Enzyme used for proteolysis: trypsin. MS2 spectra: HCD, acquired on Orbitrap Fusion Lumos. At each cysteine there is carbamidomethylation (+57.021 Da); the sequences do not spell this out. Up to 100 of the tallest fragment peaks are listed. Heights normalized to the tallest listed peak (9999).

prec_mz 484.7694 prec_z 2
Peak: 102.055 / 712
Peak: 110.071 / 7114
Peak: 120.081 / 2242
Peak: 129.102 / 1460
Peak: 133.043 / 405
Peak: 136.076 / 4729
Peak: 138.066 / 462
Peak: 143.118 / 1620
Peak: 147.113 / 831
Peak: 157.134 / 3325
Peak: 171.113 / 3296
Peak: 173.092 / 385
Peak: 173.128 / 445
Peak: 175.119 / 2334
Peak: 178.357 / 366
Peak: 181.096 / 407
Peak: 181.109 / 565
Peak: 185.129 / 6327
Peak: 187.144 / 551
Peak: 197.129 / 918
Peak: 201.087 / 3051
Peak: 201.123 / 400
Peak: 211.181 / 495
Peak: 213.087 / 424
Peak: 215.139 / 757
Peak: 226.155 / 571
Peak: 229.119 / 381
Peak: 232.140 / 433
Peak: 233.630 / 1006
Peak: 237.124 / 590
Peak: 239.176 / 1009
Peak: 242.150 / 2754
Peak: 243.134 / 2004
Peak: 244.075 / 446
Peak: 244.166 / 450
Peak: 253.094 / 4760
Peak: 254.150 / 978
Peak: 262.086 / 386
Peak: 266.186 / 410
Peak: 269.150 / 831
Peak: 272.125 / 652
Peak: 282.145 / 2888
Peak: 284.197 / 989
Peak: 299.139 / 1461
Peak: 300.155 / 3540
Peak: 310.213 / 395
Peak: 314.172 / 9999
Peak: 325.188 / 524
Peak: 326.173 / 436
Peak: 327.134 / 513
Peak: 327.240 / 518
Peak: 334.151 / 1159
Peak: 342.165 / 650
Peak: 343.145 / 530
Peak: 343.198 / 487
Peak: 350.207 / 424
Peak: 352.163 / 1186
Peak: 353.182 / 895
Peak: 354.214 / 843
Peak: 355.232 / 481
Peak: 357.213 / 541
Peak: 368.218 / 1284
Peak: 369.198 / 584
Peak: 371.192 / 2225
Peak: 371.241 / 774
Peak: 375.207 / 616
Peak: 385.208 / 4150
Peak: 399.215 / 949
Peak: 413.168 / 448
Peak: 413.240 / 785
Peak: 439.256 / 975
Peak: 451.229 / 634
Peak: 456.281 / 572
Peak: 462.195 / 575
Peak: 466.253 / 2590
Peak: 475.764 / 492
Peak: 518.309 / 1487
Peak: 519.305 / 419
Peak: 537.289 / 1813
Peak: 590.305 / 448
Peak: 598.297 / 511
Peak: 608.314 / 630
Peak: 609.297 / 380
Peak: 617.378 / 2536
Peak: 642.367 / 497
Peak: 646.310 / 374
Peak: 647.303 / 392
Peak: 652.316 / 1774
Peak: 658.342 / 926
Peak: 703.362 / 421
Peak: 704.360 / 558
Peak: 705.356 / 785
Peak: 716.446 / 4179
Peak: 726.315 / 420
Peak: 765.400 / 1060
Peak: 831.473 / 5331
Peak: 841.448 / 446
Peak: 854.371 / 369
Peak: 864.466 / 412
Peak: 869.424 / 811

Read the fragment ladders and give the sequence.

With a charge of 2+, the precursor at m/z 484.7694 amounts to 967.524 Da as a neutral molecule.

Stepping through the y ions from the C-terminus, beginning from water plus a proton (19.018):
y1 175.119: +156.101 = R
y3 371.241: +196.122 = maybe P + V; order not shown
y4 518.309: +147.068 = F
y5 617.378: +99.069 = V
y6 716.446: +99.068 = V
y7 831.473: +115.027 = D
Remainder from the last y ion to MH+: 137.06 = H

b series (read from the N-terminus; start 1.007, a proton):
b2 253.094: +252.087 = maybe D + H; order not shown
b3 352.163: +99.069 = V
b4 451.229: +99.066 = V
b5 598.297: +147.068 = F
The gap from the last b ion to the whole peptide (MH+, less water) is 352.22, which corresponds to a stretch of undetermined residues

Reading, N- to C-terminus: HDVVF[196.122]R (unresolved stretches are given as masses).

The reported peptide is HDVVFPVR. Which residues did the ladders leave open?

- PV: calculated 196.121, observed 196.122
Calculated mass 967.524 Da; observed 967.524 Da.

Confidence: almost certain, 99%
Explained peaks:
y(1)+: 175.12
y(3)+: 371.24
y(4)+: 518.31
y(5)+: 617.38
y(6)+: 716.45
y(7)+: 831.47
b(2)+: 253.09
b(3)+: 352.16
b(4)+: 451.23
b(5)+: 598.30
y(3)-NH3+: 354.21
b(3)-H2O+: 334.15
p-H2O++: 475.76
int. DVV: 314.17
immonium H: 110.07
immonium F: 120.08
Another precursor seems to contribute: YYCTVIDAPGHR, 3+, precursor 484.56. Ions: b(2)+ 327.13, y(3)+ 369.20, y(4)+ 466.25, y(5)+ 537.29, y(6)+ 652.32, y(7)+ 765.40, y(8)+ 864.47